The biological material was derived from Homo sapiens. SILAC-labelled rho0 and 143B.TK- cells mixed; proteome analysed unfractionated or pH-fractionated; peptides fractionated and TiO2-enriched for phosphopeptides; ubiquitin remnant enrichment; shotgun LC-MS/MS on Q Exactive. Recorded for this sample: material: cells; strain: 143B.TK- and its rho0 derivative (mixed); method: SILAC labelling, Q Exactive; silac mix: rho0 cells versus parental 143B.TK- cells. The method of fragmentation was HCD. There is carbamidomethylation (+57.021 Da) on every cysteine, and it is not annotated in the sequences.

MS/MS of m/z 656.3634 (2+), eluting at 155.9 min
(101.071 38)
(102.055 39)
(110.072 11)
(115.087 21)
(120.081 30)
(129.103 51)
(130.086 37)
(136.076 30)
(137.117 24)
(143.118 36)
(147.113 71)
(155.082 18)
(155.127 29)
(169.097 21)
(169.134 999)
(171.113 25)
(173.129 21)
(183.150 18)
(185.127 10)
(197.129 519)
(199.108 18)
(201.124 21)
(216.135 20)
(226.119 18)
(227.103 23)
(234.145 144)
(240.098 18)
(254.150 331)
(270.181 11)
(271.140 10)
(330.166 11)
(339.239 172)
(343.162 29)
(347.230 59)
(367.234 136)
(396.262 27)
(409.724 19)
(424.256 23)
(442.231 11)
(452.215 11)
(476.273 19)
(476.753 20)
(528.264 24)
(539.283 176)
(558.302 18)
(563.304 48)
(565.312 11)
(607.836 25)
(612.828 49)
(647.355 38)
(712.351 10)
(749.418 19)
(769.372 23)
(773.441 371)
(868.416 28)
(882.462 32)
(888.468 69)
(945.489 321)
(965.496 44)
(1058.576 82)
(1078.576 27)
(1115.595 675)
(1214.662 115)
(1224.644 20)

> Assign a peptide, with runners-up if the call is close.
PVGLGDPLSEISK, very high, 99%

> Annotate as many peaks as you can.
147.113 -> y1 | 234.145 -> y2 | 347.230 -> y3 | 476.273 -> y4 | 563.304 -> y5 | 773.441 -> y7 | 888.468 -> y8 | 945.489 -> y9 | 1058.576 -> y10 | 1115.595 -> y11 | 558.302 -> y11(2+) | 1214.662 -> y12 | 607.836 -> y12(2+) | 197.129 -> b2 | 254.150 -> b3 | 367.234 -> b4 | 424.256 -> b5 | 539.283 -> b6 | 749.418 -> b8 | 965.496 -> b10 | 1078.576 -> b11 | 129.103 -> y1-H2O | 130.086 -> y1-NH3 | 216.135 -> y2-H2O | 169.134 -> a2 | 339.239 -> a4 | 396.262 -> a5 | 647.355 -> prec-H2O(2+) | 143.118 -> internal-GL-CO | 171.113 -> internal-GL | 173.129 -> internal-LS-CO | 201.124 -> internal-LS | 270.181 -> internal-VGL | 330.166 -> internal-LSE | 343.162 -> internal-GLGD | 102.055 -> Imm-E

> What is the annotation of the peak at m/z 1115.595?
Assignment for m/z 1115.595: y11, i.e. the last 11 residues (GLGDPLSEISK), charge 1+.

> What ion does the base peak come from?
m/z 169.134: a2, the first 2 residues (PV), charge 1+, minus CO.

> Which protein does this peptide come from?
Puratrophin-1 (PLEKHG4, Q58EX7), residues 150 to 162.

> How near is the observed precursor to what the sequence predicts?
theoretical_mz=656.3614; error=+3.1 ppm.